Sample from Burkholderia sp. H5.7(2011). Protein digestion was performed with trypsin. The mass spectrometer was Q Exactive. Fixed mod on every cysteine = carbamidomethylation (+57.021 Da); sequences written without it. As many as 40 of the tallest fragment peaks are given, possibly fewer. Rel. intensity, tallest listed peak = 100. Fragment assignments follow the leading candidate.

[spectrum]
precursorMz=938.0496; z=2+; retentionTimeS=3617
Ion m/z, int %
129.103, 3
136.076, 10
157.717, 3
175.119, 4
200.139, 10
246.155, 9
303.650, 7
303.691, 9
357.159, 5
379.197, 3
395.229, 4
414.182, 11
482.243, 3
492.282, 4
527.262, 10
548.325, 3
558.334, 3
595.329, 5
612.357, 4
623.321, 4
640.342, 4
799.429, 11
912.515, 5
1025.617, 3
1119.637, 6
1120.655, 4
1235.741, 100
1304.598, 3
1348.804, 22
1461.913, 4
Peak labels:
y1 +R 175.119
y2 +A 246.155
y7 799.429
y8 +L 912.515
y9 +L 1025.617
y11 +PI 1235.741
y12 +L 1348.804
y13 +L 1461.913
b4 414.182
b5 +L 527.262
b6 +L 640.342
y10-H2O 1120.655
b6-NH3 623.321
a6 612.357
int. PMQ 357.159
Leading candidate: GPMQLLPILLPLVEDAR (confidence 99%)
Mods: none | Theoretical neutral mass: 1874.0699 Da | Matched intensity: 72% | Observed mass: 1874.085 Da | Residues whose order the peaks leave open: G1-Q4, P7-I8, P11-D15